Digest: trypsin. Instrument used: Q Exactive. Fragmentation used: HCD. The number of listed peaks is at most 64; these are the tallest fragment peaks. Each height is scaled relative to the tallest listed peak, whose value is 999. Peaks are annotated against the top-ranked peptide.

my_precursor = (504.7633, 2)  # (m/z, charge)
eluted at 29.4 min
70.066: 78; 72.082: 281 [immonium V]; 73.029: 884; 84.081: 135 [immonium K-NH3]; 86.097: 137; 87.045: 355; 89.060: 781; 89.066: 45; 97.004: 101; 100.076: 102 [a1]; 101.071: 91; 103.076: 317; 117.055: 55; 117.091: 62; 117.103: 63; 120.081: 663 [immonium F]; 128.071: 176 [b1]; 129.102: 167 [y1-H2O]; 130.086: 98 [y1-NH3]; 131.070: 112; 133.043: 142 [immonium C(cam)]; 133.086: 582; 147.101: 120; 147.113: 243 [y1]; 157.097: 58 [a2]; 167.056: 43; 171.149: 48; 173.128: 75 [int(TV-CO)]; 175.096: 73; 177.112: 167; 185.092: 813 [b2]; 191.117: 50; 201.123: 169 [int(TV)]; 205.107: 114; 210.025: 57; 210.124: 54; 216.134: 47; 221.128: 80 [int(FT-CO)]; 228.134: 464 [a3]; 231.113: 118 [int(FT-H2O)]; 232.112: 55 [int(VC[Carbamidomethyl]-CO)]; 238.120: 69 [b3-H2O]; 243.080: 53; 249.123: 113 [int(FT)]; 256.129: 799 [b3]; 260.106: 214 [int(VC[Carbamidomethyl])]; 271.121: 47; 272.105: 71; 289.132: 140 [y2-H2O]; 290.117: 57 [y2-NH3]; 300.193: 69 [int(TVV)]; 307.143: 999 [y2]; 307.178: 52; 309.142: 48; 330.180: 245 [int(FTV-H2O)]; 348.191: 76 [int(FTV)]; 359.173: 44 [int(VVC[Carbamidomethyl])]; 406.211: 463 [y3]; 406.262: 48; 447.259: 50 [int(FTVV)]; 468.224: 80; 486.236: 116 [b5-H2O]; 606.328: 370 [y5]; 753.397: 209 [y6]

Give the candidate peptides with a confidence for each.
1. [Formyl]-VGAFTVVC[Carbamidomethyl]K (prob. 0.90)